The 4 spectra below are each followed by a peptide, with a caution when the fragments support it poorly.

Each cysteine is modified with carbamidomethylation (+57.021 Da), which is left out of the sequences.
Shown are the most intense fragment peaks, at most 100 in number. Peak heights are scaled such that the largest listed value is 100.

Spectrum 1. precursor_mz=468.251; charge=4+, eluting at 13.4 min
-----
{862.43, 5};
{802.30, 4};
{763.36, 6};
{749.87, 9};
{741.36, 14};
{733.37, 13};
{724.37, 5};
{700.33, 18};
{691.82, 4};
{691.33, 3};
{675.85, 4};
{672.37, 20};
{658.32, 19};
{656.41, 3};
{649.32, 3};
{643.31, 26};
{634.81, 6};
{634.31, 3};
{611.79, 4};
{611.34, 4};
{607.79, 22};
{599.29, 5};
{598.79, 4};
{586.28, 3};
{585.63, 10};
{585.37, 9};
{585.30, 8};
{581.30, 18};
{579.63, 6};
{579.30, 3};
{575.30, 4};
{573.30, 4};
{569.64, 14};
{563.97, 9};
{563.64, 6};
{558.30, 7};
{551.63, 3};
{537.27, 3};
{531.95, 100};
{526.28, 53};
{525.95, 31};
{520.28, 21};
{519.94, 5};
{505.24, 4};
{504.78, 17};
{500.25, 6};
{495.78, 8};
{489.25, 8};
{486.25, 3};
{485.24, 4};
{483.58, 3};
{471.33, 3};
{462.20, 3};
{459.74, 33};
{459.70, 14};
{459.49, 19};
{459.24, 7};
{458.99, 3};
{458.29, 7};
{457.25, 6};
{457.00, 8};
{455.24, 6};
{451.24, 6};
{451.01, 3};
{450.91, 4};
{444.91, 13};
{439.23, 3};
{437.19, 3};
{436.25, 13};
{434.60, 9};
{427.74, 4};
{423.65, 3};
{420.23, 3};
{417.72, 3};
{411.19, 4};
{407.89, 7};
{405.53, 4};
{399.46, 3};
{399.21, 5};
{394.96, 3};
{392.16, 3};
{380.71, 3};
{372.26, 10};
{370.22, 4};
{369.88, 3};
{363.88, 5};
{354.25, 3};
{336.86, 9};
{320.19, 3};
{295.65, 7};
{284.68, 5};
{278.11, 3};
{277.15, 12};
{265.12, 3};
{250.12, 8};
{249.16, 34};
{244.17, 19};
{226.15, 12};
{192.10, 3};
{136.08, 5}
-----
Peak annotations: 531.95: y_14³⁺; 249.16: a_2; 643.31: b_11²⁺; 607.79: b_10²⁺; 520.28: b_4; 244.17: y_2; 700.33: b_12²⁺; 504.78: y_9²⁺; 741.36: b_13-NH3²⁺; 569.64: y_15³⁺; 436.25: y_8²⁺; 733.37: y_13²⁺; 277.15: b_2; 226.15: y_2-H2O; 372.26: y_3; 336.86: y_9³⁺; 749.87: b_13²⁺; 585.37: y_5; 495.78: y_9-H2O²⁺; 489.25: y_13³⁺; 407.89: y_11³⁺; 763.36: b_6; 451.24: y_12³⁺ iso1; 500.25: b_8²⁺; 136.08: imm. Y; 724.37: y_13-H2O²⁺; 599.29: b_10-NH3²⁺; 862.43: b_7; 399.21: y_14⁴⁺; 284.68: y_5-NH3²⁺; 427.74: y_8-NH3²⁺; 691.82: b_12-NH3²⁺; 611.34: y_11²⁺; 450.91: y_12³⁺; 598.79: b_10-H2O²⁺; 575.30: b_15³⁺; 370.22: y_10³⁺ iso1; 405.53: b_10³⁺; 369.88: y_10³⁺; 486.25: internal IKDE; 354.25: y_3-H2O; 656.41: y_6; 649.32: b_5; 471.33: y_4; 399.46: y_14⁴⁺ iso1; 691.33: b_12-H2O²⁺; 634.31: b_11-H2O²⁺; 320.19: y_6-NH3²⁺
Sequence: YIKDENVHTNANVKPK [near certain]
Formula: C82H132N24O26; Calculated monoisotopic mass: 1868.9745 Da; Protein: Pyruvate carboxylase (pycA, A0A0H3JRU9); Taxon: Staphylococcus aureus; Observed mass: 1868.975 Da; Stretches of unproven order: T9-N10

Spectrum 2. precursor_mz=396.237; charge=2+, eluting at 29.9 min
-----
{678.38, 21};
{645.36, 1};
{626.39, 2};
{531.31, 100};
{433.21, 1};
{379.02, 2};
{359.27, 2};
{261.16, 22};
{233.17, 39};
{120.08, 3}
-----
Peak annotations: 531.31: y_5; 233.17: a_2; 261.16: b_2; 678.38: y_6; 120.08: imm. F; 359.27: y_3; 645.36: b_6; 433.21: b_4
Sequence: LFGDIVK [toss-up]; alternatively LFGDLVK [toss-up]
These differ only by I and L, which have the same mass.
Observed mass: 790.459 Da

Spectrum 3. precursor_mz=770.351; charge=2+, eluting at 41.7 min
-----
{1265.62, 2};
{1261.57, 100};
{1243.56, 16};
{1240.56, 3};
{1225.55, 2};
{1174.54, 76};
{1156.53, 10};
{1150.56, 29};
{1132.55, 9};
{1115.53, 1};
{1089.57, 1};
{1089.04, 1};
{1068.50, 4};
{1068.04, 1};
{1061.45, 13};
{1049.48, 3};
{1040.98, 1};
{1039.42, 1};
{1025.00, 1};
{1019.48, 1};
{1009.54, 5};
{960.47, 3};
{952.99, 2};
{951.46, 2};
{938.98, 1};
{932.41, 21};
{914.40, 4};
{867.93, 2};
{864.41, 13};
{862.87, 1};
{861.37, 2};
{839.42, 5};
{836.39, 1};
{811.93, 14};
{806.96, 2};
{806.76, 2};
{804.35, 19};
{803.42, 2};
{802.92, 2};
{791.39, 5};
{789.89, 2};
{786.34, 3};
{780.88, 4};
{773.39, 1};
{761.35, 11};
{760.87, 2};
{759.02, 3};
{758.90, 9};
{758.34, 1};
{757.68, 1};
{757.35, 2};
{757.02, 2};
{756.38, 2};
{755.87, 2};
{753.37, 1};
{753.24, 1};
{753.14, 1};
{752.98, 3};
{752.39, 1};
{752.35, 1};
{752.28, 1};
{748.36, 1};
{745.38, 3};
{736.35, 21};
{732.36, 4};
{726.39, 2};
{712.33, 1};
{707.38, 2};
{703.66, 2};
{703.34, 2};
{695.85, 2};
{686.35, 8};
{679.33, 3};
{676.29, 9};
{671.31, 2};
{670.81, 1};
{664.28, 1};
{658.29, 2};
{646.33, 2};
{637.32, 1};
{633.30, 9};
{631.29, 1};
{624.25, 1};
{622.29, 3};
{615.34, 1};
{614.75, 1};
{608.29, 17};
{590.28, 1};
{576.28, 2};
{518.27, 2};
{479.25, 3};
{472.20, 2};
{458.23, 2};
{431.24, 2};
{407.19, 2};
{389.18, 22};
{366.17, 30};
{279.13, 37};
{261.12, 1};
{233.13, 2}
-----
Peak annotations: 1261.57: b_13; 1174.54: b_12; 279.13: y_2; 366.17: y_3; 736.35: y_7; 932.41: b_10; 804.35: b_8; 608.29: y_5; 1243.56: b_13-H2O; 1061.45: b_11; 864.41: y_8; 761.35: prec-H2O²⁺; 1156.53: b_12-H2O; 676.29: b_7; 914.40: b_10-H2O; 1068.50: y_10; 1240.56: y_12; 679.33: y_6; 786.34: b_8-H2O; 479.25: y_4; 472.20: b_5; 861.37: b_9; 658.29: b_7-H2O; 590.28: y_5-H2O; 261.12: y_2-H2O
Sequence: LDAGDGFQGAEISPY [near certain]
Formula: C68H98N16O25; Calculated monoisotopic mass: 1538.6889 Da; Protein: Pyruvate carboxylase (pycA, A0A0H3JRU9); Taxon: Staphylococcus aureus; Observed mass: 1538.687 Da; Stretches of unproven order: L1-A3, G4-D5, G6-F7, P14-Y15

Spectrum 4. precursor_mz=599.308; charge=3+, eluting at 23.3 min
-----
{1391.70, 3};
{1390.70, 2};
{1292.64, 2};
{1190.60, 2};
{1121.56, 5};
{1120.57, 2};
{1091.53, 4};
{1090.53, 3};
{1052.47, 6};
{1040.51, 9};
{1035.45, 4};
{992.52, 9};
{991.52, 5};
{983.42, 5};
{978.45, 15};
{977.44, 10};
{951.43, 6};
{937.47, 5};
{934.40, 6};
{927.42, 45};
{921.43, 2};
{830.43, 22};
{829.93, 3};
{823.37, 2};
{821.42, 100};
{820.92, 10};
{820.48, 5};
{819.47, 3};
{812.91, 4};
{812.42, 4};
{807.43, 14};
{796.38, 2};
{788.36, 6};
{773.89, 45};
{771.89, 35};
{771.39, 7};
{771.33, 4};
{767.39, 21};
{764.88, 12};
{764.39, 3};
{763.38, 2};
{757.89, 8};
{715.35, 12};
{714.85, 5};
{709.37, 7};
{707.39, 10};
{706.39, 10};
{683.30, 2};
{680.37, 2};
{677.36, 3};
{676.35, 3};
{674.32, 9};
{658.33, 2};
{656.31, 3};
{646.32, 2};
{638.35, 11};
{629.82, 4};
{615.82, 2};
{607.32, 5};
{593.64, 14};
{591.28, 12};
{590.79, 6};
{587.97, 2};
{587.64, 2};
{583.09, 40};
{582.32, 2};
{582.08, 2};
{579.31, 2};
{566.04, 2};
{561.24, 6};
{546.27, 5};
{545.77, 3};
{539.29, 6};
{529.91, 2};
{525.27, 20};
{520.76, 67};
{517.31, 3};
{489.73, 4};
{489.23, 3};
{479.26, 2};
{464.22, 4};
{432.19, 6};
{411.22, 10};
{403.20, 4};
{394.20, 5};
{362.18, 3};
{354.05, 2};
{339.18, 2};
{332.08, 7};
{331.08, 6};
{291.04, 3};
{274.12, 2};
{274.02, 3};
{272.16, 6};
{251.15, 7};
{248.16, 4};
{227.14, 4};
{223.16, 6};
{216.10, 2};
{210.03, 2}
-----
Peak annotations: 820.92: b_15²⁺; 706.39: b_6; 977.44: y_9; 771.39: b_14²⁺; 251.15: b_2; 539.29: y_5; 788.36: y_7-NH3; 223.16: a_2; 607.32: b_5; 714.85: b_13²⁺; 991.52: b_9; 394.20: y_7-H2O²⁺; 403.20: y_7²⁺; 1091.53: y_10 iso1; 362.18: b_3-H2O; 1090.53: y_10; 676.35: y_6; 545.77: y_10²⁺; 819.47: b_7; 764.39: y_14-H2O²⁺; 829.93: y_15²⁺; 489.23: y_9²⁺; 479.26: b_4; 1120.57: b_10
Sequence: HIEVQVIGDEHGNIVH [near certain]
Formula: C78H122N24O25; Calculated monoisotopic mass: 1794.9013 Da; Protein: Pyruvate carboxylase (pycA, A0A0H3JRU9); Taxon: Staphylococcus aureus; Observed mass: 1794.902 Da; Stretches of unproven order: E3-V4, G8-D9, G12-N13

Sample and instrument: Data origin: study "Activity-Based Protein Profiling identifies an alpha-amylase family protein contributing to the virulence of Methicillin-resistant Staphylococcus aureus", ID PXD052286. The origin of the sample is Staphylococcus aureus. Recorded for this sample: strain: USA300 JE2; material: cells; medium: tryptic soy agar with 100 mM MgCl2; time: 24 h growth; extract: streptavidin enrichment of probe-labelled proteins. Proteins were cut into peptides with trypsin. Measured on LTQ Orbitrap (CID).